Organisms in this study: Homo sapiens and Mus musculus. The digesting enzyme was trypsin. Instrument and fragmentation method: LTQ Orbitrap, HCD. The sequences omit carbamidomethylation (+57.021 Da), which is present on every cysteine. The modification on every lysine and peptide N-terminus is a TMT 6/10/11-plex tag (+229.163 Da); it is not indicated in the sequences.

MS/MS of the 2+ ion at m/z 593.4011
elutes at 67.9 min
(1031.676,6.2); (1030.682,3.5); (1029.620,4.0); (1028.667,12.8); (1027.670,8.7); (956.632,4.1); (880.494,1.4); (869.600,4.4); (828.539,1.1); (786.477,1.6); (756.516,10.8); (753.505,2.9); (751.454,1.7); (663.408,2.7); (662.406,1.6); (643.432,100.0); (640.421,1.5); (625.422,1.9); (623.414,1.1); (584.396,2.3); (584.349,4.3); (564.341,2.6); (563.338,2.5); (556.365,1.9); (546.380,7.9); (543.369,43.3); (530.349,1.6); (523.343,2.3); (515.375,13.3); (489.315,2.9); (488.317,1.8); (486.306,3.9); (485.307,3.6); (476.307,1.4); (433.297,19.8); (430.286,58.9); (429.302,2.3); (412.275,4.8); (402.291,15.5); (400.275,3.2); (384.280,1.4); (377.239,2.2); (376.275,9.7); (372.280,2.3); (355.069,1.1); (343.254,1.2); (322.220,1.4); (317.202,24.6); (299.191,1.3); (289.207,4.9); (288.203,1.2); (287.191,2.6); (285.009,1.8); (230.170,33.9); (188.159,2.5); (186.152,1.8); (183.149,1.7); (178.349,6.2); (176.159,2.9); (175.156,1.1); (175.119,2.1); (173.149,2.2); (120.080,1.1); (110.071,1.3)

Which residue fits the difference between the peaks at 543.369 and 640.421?
Here the gap is 97.052, a match for proline (P) with its residue mass of 97.053.

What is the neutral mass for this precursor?
From (m/z − 1.00728) × 2 we get 1184.788 Da.

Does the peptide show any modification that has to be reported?
No, there is none to report.

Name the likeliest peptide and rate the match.
SLIPLGK
Probability correct: 0.90
Next best: SLLPLGK 0.05

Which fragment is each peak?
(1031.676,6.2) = n/a; (1030.682,3.5) = n/a; (1029.620,4.0) = n/a; (1028.667,12.8) = n/a; (1027.670,8.7) = n/a; (956.632,4.1) = n/a; (880.494,1.4) = n/a; (869.600,4.4) = y6; (828.539,1.1) = n/a; (786.477,1.6) = n/a; (756.516,10.8) = y5; (753.505,2.9) = b5; (751.454,1.7) = n/a; (663.408,2.7) = n/a; (662.406,1.6) = n/a; (643.432,100.0) = y4; (640.421,1.5) = b4; (625.422,1.9) = y4-18; (623.414,1.1) = n/a; (584.396,2.3) = precursor-18^2; (584.349,4.3) = n/a; (564.341,2.6) = n/a; (563.338,2.5) = n/a; (556.365,1.9) = n/a; (546.380,7.9) = y3; (543.369,43.3) = b3; (530.349,1.6) = n/a; (523.343,2.3) = n/a; (515.375,13.3) = a3; (489.315,2.9) = n/a; (488.317,1.8) = n/a; (486.306,3.9) = n/a; (485.307,3.6) = n/a; (476.307,1.4) = n/a; (433.297,19.8) = y2; (430.286,58.9) = b2; (429.302,2.3) = n/a; (412.275,4.8) = b2-18; (402.291,15.5) = a2; (400.275,3.2) = n/a; (384.280,1.4) = n/a; (377.239,2.2) = n/a; (376.275,9.7) = y1; (372.280,2.3) = n/a; (355.069,1.1) = n/a; (343.254,1.2) = n/a; (322.220,1.4) = y4^2; (317.202,24.6) = b1; (299.191,1.3) = n/a; (289.207,4.9) = a1; (288.203,1.2) = n/a; (287.191,2.6) = n/a; (285.009,1.8) = n/a; (230.170,33.9) = tag ion; (188.159,2.5) = n/a; (186.152,1.8) = n/a; (183.149,1.7) = n/a; (178.349,6.2) = n/a; (176.159,2.9) = n/a; (175.156,1.1) = n/a; (175.119,2.1) = n/a; (173.149,2.2) = n/a; (120.080,1.1) = n/a; (110.071,1.3) = n/a

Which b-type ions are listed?
b1, b2, b3, b4 and b5.

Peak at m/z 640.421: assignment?
Ion: b4. m/z: 640.421. Corresponds to the first 4 residues (SLIP), charge 1+.